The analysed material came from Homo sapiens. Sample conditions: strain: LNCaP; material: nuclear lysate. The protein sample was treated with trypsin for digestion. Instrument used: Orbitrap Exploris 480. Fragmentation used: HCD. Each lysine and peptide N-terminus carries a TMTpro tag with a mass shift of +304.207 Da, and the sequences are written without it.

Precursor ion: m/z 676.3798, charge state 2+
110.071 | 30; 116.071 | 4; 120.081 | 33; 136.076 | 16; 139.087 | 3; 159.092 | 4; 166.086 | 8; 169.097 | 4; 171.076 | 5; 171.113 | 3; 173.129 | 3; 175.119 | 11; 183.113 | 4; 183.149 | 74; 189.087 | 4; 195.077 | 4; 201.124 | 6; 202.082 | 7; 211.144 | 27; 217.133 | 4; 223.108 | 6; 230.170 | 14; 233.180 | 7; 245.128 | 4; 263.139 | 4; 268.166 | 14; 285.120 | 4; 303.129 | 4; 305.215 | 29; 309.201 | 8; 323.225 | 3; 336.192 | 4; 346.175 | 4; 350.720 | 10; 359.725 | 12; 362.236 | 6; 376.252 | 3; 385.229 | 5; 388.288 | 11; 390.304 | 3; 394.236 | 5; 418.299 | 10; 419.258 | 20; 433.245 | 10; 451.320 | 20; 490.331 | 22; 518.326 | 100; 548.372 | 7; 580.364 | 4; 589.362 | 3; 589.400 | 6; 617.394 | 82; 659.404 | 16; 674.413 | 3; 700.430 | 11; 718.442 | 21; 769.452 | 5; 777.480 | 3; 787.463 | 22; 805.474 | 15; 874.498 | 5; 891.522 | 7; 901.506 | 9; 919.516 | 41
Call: GGVVTSNPLGF
Match confidence: 99%
Modifications: only the fixed ones
Calculated mass: 1350.7468 Da
Precursor mass error: -1.3 ppm
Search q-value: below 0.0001
Organism: Homo sapiens
Order taken from the database: none
Labelled peaks: 120.081 is imm F, 166.086 is y1, 171.076 is internal-TS-H2O, 171.113 is internal-LG, 173.129 is internal-VT-CO, 183.113 is internal-VT-H2O, 183.149 is internal-PL-CO, 189.087 is internal-TS, 201.124 is internal-VT, 202.082 is internal-SN, 211.144 is internal-PL, 223.108 is y2, 268.166 is internal-PLG, 285.120 is internal-TSN-H2O, 303.129 is internal-TSN, 305.215 is cleaved tag, 336.192 is y3, 362.236 is b1, 419.258 is b2, 433.245 is y4, 490.331 is a3, 518.326 is b3, 589.400 is a4, 617.394 is b4, 700.430 is b5-H2O, 718.442 is b5, 777.480 is a6, 787.463 is b6-H2O, 805.474 is b6, 891.522 is a7, 901.506 is b7-H2O, 919.516 is b7